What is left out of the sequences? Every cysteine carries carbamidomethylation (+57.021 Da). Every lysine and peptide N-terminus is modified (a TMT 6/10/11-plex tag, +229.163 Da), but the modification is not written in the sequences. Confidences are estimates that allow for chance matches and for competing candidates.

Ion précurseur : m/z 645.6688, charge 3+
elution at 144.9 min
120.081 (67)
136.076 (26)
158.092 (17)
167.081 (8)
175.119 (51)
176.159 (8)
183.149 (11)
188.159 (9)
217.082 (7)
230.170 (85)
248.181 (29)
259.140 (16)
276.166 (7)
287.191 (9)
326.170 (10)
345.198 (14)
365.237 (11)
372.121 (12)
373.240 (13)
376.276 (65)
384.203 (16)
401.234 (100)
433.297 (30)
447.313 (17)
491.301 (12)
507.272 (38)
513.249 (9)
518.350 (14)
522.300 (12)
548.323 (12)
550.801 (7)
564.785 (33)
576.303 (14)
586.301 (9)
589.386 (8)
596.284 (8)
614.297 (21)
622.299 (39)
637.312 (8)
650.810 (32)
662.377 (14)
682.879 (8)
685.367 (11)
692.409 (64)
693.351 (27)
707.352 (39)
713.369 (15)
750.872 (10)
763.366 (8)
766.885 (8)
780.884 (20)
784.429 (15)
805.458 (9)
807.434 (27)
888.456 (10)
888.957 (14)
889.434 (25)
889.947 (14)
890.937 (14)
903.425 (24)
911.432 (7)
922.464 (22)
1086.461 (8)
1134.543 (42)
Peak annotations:
mz,ion
120.081,immonium F
158.092,y_1-17
175.119,y_1
230.170,cleaved tag
259.140,y_2-17
276.166,y_2
287.191,b_1
373.240,a_2
384.203,b_2-17
401.234,b_2
507.272,b_7^2+
522.300,y_4
564.785,b_8^2+
622.299,b_9^2+
637.312,y_11-17^2+
650.810,b_10^2+
692.409,y_6
707.352,b_11^2+
780.884,b_12^2+
784.429,b_5-17
807.434,y_7
922.464,y_8
1134.543,y_10
Candidates, best first:
1) GNPFRPDDDGIFVTR | 99%
Elemental formula: C83[13C]4H132N23[15N]O26
Monoisotopic mass: 1933.9849 Da
Precursor mass error: -0.2 ppm
Share of listed intensity explained: 57%
Cleavages seen: 11 of 14
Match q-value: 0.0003
Organism: Homo sapiens
Observed mass: 1933.985 Da
Order not fixed by the main ion series: P3-R5, P6-D7

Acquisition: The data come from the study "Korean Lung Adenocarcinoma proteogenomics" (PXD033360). Source organism: Homo sapiens. Experimental condition: material: lung tissue; clinical group: never-smoker lung adenocarcinoma without EGFR or ALK alteration; extract: tryptic peptides, high-pH reversed-phase fraction, global proteome; fraction: 14. Cleaved with trypsin. Instrument: Q Exactive; fragmentation: HCD.